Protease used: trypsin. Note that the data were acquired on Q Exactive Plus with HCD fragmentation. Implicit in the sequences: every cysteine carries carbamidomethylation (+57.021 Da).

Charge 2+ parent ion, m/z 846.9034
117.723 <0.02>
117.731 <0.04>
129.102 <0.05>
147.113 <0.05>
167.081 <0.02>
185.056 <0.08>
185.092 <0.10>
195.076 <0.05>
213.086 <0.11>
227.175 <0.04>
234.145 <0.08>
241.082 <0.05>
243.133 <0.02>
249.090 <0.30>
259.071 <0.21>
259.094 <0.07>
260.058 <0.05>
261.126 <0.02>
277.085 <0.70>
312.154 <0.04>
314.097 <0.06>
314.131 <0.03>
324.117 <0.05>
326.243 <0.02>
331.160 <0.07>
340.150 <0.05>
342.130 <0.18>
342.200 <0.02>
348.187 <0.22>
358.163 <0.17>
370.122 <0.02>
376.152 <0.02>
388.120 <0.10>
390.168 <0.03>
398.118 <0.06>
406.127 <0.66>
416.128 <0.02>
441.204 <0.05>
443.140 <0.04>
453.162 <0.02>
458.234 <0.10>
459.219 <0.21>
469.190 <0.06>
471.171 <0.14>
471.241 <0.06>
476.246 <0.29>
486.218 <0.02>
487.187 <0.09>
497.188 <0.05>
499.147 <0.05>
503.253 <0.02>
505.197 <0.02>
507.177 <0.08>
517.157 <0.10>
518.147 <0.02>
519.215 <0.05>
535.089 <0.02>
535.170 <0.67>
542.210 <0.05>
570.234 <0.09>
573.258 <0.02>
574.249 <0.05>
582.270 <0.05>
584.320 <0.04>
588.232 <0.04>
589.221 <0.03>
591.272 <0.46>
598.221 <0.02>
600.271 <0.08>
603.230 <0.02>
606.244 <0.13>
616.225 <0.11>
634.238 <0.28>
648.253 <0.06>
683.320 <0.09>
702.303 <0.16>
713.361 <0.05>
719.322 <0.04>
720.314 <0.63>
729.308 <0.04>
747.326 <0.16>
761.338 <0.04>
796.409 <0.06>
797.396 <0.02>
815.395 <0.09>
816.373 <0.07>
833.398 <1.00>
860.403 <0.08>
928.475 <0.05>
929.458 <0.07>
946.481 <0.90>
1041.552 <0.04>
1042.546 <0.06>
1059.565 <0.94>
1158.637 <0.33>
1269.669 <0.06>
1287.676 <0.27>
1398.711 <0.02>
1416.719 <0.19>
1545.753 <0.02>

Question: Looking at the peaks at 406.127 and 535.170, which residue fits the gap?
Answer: The peaks are 129.043 apart, matching glutamate (E) with residue mass 129.043.

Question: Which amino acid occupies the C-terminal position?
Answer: K, that is, lysine.

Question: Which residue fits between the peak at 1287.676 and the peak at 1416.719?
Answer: Observed 129.043, residue mass 129.043, matched to glutamate (E).

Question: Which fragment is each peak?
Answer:
147.113,y1
234.145,y2
348.187,y3
476.246,y4
591.272,y5
720.314,y6
833.398,y7
946.481,y8
1059.565,y9
1158.637,y10
1287.676,y11
1416.719,y12
1545.753,y13
277.085,b2
406.127,b3
535.170,b4
634.238,b5
747.326,b6
860.403,b7
129.102,y1-H2O
331.160,y3-NH3
458.234,y4-H2O
459.219,y4-NH3
573.258,y5-H2O
574.249,y5-NH3
702.303,y6-H2O
815.395,y7-H2O
816.373,y7-NH3
928.475,y8-H2O
929.458,y8-NH3
1041.552,y9-H2O
1042.546,y9-NH3
1269.669,y11-H2O
1398.711,y12-H2O
213.086,b2-CH4SO
259.071,b2-H2O
342.130,b3-CH4SO
388.120,b3-H2O
471.171,b4-CH4SO
517.157,b4-H2O
616.225,b5-H2O
683.320,b6-CH4SO
729.308,b6-H2O
796.409,b7-CH4SO
249.090,a2
507.177,a4
606.244,a5
719.322,a6
227.175,int. LL
241.082,int. EE-H2O
243.133,int. LE
259.094,int. EE
326.243,int. VLL
340.150,int. EEV-H2O
342.200,int. EVL
358.163,int. EEV
471.241,int. EEVL
486.218,int. LEDQ

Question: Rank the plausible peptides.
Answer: M[+15.9949]EEEVLLLEDQNSK
Confidence in the match: 99%
Competing matches: none

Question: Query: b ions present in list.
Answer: b2, b3, b4, b5, b6 and b7.